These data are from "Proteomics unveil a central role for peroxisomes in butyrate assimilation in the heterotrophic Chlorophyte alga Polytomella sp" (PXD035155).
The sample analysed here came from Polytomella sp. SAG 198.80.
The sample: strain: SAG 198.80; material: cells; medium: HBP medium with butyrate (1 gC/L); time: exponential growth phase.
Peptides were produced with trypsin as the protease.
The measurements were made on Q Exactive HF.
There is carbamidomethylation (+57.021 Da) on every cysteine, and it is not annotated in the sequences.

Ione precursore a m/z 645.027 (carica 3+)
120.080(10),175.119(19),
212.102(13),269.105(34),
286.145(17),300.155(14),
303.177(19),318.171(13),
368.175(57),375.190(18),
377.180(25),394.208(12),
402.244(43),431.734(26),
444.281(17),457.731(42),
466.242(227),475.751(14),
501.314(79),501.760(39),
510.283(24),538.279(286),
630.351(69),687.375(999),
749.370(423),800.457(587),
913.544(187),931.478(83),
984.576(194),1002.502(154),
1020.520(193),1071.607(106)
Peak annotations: {"y1": 175.119, "int PN": 212.102, "b2": 269.105, "int IGE": 300.155, "y3": 303.177, "b6²⁺": 318.171, "b3": 368.175, "b7²⁺": 375.190, "y4": 402.244, "b8²⁺": 431.734, "b9-H2O²⁺": 466.242, "y5": 501.314, "b10-H2O²⁺": 501.760, "a5": 510.283, "b5": 538.279, "y6": 630.351, "y7": 687.375, "b7": 749.370, "y8": 800.457, "y9": 913.544, "b9-H2O": 931.478, "y10": 984.576, "b10-H2O": 1002.502, "b10": 1020.520, "y11": 1071.607}
Rank 1: MHVVAPNLSALIGEVVGAR
Certainty: high
Modified residues: none
Monoisotopic mass: 1932.0615 Da
Explained intensity: 97%
Source protein: Nucleolar protein 56 (PPAR00522_LOCUS3301, A0A7S0YB79)
Residues: 292-310
Precursor neutral mass: 1932.059 Da